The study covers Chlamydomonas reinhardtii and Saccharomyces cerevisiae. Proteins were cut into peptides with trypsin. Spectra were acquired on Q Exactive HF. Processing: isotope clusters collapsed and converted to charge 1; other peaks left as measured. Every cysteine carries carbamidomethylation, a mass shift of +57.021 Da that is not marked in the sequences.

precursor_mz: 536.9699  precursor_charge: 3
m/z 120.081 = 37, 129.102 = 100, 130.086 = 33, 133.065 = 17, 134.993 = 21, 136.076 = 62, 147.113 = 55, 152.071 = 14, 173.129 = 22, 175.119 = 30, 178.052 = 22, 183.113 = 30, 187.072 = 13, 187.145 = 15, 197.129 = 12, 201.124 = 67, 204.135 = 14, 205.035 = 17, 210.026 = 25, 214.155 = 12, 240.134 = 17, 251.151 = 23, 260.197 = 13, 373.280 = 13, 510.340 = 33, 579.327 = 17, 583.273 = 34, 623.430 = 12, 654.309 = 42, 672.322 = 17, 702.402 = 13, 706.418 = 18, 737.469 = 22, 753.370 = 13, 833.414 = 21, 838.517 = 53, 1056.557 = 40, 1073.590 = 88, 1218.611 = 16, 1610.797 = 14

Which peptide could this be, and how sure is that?
EVEKDAVTNIHLLK (confidence 99%)

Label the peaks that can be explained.
129.102: y1-18, 130.086: y1-17, 147.113: y1, 187.145: y3^2, 201.124: a2, 260.197: y2, 373.280: y3, 510.340: y4, 583.273: b5-18, 623.430: y5, 654.309: b6-18, 672.322: b6, 737.469: y6, 838.517: y7, 1218.611: b11-18

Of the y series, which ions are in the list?
y1, y2, y3, y4, y5, y6 and y7.

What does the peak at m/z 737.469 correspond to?
That peak, m/z 737.469, is y6: the last 6 residues (NIHLLK), charge 1+.

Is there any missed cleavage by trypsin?
1 (after K4).

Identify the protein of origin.
Vitamin B6 transporter TPN1 (TPN1, P53099, Saccharomyces cerevisiae), residues 478 to 491.